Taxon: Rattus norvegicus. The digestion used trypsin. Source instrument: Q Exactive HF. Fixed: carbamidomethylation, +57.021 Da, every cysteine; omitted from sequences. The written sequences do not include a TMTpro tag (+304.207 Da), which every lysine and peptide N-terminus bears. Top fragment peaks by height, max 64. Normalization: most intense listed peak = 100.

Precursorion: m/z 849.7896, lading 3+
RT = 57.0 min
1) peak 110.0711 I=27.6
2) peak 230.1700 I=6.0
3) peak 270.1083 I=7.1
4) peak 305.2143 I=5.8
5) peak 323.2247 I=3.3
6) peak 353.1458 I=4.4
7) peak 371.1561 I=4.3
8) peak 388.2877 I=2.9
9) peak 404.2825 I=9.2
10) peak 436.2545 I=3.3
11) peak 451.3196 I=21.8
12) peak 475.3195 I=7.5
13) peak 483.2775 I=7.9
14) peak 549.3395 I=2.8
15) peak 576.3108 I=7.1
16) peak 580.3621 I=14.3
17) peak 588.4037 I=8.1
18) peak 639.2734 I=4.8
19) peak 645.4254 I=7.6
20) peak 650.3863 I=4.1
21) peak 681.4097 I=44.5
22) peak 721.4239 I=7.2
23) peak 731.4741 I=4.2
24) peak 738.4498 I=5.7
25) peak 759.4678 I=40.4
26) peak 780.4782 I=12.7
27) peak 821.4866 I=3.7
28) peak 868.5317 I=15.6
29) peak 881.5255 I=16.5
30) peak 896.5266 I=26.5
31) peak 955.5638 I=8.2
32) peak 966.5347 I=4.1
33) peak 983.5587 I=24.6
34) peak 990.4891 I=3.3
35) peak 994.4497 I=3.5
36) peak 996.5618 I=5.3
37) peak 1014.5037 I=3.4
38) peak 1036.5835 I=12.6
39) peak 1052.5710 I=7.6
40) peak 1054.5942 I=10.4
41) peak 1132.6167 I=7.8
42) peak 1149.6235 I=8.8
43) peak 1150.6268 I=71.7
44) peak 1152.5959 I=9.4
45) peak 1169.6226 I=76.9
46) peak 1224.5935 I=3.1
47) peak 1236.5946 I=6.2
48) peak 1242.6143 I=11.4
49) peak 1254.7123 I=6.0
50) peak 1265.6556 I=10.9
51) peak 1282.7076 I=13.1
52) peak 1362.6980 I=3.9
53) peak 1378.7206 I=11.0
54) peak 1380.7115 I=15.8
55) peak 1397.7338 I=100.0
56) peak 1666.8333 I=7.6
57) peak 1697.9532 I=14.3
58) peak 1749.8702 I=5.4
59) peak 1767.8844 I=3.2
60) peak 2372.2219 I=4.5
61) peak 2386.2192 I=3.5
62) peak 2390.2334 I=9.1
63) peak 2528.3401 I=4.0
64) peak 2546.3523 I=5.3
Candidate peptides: {"VALGNHSADLDPGDTVTEK": 0.99}
Modified residues: only the fixed ones | Formula: C97[13C]14H181N25[15N]4O38 | Theoretical neutral mass: 2546.3473 Da | Explained intensity: 82% | Bonds covered: 17 of 18 | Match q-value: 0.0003
Peak annotations: 451.3196 is y1, 580.3621 is y2, 681.4097 is y3, 780.4782 is y4, 881.5255 is y5, 996.5618 is y6, 1150.6268 is y8, 1265.6556 is y9, 404.2825 is b1, 475.3195 is b2, 588.4037 is b3, 645.4254 is b4, 759.4678 is b5, 896.5266 is b6, 983.5587 is b7, 1054.5942 is b8, 1169.6226 is b9, 1282.7076 is b10, 1397.7338 is b11, 1666.8333 is b14, 1767.8844 is b15, 1132.6167 is y8-18, 966.5347 is b7-17, 483.2775 is b7-18^2, 1036.5835 is b8-18, 1152.5959 is b9-17, 576.3108 is b9-18^2, 1380.7115 is b11-17, 1749.8702 is b15-18, 731.4741 is a5, 868.5317 is a6, 955.5638 is a7, 1254.7123 is a10, 270.1083 is internal DPG, 371.1561 is internal PGDT, 110.0711 is imm H, 305.2143 is intact tag